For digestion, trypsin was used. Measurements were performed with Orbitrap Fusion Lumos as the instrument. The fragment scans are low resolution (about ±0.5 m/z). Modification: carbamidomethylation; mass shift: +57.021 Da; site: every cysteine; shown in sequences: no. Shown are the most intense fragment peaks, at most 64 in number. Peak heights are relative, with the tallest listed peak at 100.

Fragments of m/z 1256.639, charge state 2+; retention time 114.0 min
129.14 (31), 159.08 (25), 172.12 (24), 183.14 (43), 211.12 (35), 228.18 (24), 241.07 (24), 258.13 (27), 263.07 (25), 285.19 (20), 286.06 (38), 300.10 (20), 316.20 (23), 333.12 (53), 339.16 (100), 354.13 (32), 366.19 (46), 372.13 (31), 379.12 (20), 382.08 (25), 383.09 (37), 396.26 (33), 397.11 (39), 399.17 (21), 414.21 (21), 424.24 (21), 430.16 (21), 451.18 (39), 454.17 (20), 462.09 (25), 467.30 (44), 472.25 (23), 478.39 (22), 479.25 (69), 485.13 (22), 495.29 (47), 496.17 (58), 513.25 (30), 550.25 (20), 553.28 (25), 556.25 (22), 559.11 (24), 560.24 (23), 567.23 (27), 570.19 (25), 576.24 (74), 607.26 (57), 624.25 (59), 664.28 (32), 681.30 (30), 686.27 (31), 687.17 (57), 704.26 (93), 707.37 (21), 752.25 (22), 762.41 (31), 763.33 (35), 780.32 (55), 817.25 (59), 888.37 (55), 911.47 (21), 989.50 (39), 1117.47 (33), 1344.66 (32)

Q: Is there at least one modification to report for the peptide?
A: No, none.

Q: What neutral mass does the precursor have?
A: 2511.263 Da. Working: subtract the proton mass 1.00728 from the m/z, then multiply by 2.

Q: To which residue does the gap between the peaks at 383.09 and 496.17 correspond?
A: Observed 113.08, residue mass 113.08, matched to leucine or isoleucine (L/I).

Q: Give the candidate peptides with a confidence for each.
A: GGGNPLQGVMGSLGGLQTAIQNEWK
How sure: 0.99

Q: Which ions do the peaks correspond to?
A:
333.12	y2
462.09	y3
576.24	y4
704.26	y5
817.25	y6
888.37	y7
989.50	y8
1117.47	y9
1344.66	y12
172.12	b3
286.06	b4
383.09	b5
496.17	b6
624.25	b7
681.30	b8
780.32	b9
911.47	b10
559.11	y4-NH3
479.25	b6-NH3
607.26	b7-NH3
664.28	b8-NH3
762.41	b9-H2O
763.33	b9-NH3
258.13	a4
752.25	a9
159.08	imm W

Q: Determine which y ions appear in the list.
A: y2, y3, y4, y5, y6, y7, y8, y9 and y12.

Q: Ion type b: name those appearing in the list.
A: b3, b4, b5, b6, b7, b8, b9 and b10.